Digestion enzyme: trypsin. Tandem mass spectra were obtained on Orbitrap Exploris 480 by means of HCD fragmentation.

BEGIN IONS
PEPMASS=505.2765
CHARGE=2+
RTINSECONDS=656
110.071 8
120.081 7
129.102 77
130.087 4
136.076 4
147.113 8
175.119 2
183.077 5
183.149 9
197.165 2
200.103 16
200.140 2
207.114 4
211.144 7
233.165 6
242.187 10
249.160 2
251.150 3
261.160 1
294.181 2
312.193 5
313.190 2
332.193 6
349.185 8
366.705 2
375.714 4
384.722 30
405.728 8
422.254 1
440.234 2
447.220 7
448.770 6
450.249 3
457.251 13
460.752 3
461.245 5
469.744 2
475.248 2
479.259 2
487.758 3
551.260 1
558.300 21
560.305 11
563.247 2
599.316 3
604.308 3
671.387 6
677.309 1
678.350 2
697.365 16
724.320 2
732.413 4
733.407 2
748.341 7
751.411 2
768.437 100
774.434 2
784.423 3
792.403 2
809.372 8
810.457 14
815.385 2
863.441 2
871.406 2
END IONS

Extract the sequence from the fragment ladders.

Precursor record: m/z 505.2765 | charge 2+ | neutral mass 1008.538 Da.

Series: y; read from: C-terminus; start: water plus a proton (19.018):
y1 147.113: +128.095 = K
y ion 332.193: +185.080 = perhaps A + N, or G + Q (order unknown)
y ion 447.220: +115.027 = D
y ion 560.305: +113.085 = L/I
y ion 697.365: +137.060 = H
MH+ - last y ion: 312.18 = a stretch that the mass alone does not identify

Series: b; read from: N-terminus; start: a proton (1.007):
b2 200.103: +199.096 = perhaps A + Q (order unknown)
b3 313.190: +113.087 = L/I
b4 450.249: +137.059 = H
b ion 792.403: +342.154 = a stretch that the mass alone does not identify
b ion 863.441: +71.038 = A
What is left from the last b ion to MH+ less water: 128.09 = K

The complement of y 332.193 lies 114.04 from b 792.403: a mass that would fit N, or G + G

These steps get as far as [199.096]LHLD[114.04]AK, leaving the gaps open. L is written for L/I.

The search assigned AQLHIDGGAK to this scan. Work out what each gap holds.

199.096: AQ, 199.096 by calculation
114.04: GG, 114.043 by calculation
Total: 1008.535 Da calculated, 1008.538 Da from the precursor.

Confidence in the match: 99%
Fragment annotation:
m/z 110.071: Imm-H
m/z 129.102: y_1-H2O
m/z 130.087: y_1-NH3
m/z 147.113: y_1
m/z 183.077: b_2-NH3
m/z 200.103: b_2
m/z 200.140: y_2-H2O
m/z 313.190: b_3
m/z 332.193: y_4
m/z 349.185: y_7^2
m/z 405.728: y_8^2
m/z 422.254: a_4
m/z 447.220: y_5
m/z 450.249: b_4
m/z 460.752: y_9-H2O^2
m/z 461.245: y_9-NH3^2
m/z 479.259: internal-LHID
m/z 560.305: y_6
m/z 697.365: y_7
m/z 792.403: b_8
m/z 863.441: b_9